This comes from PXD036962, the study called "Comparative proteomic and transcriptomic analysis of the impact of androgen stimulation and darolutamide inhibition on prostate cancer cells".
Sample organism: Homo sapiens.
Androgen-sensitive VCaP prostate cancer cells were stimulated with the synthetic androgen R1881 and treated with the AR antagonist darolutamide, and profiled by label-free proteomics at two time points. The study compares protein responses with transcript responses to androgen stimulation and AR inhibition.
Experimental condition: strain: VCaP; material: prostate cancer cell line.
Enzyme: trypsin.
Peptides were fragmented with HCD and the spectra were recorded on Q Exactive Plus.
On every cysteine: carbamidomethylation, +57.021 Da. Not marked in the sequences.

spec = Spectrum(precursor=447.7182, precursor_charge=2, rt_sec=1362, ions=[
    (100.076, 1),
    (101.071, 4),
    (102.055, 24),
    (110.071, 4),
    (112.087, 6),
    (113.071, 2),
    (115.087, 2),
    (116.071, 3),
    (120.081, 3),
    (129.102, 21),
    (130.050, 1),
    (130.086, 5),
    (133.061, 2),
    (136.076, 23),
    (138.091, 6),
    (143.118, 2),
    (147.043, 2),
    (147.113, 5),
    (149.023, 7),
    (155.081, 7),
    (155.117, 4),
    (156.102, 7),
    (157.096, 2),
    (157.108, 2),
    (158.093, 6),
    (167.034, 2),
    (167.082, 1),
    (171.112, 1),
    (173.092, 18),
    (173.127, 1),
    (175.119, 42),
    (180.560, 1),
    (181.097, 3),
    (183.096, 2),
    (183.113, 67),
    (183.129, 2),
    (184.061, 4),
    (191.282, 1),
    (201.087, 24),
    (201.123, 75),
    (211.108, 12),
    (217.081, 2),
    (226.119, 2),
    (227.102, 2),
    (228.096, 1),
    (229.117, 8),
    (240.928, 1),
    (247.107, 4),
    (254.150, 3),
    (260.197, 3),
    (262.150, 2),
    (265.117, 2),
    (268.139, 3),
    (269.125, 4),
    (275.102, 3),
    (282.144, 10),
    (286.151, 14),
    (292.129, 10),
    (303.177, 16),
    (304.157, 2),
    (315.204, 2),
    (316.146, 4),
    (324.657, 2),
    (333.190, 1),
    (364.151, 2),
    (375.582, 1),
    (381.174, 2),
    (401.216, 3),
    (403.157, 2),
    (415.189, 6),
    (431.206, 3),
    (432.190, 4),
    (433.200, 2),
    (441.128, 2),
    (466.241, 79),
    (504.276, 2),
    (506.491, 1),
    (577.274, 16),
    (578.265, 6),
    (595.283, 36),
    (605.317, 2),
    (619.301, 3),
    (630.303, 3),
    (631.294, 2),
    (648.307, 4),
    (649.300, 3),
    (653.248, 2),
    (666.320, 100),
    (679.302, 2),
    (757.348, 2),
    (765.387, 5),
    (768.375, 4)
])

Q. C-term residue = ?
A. R (arginine).

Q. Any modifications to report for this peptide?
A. None.

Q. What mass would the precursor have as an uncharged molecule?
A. Taking the proton mass 1.00728 off the m/z and then multiplying by 2 gives 893.422 Da.

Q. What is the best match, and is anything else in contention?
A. EVAEYQR
Confidence: 0.99

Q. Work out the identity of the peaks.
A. y1 175.12, y2 303.18, y3 466.24, y4 595.28, y5 666.32, y6 765.39, b2 229.12, y1-H2O 157.11, y1-NH3 158.09, y2-NH3 286.15, y4-H2O 577.27, y5-H2O 648.31, y5-NH3 649.30, y5-H2O++ 324.66, b2-H2O 211.11, b3-H2O 282.14, a1 102.06, a2 201.12, internal VA-CO 143.12, internal VA 171.11, internal AE-CO 173.09, internal AE 201.09, internal YQ 292.13, internal AEY 364.15, imm(Q) 101.07, imm(R-NH3) 112.09, imm(Y) 136.08

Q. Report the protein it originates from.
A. Pleckstrin homology-like domain family B member 2 (PHLDB2, Q86SQ0), residues 750 to 756.

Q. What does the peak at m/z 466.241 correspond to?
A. At m/z 466.241 the ion is y3, which denotes the last 3 residues (YQR), charge 1+.

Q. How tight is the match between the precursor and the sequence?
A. The computed m/z is 447.7194; the error is therefore -2.7 ppm.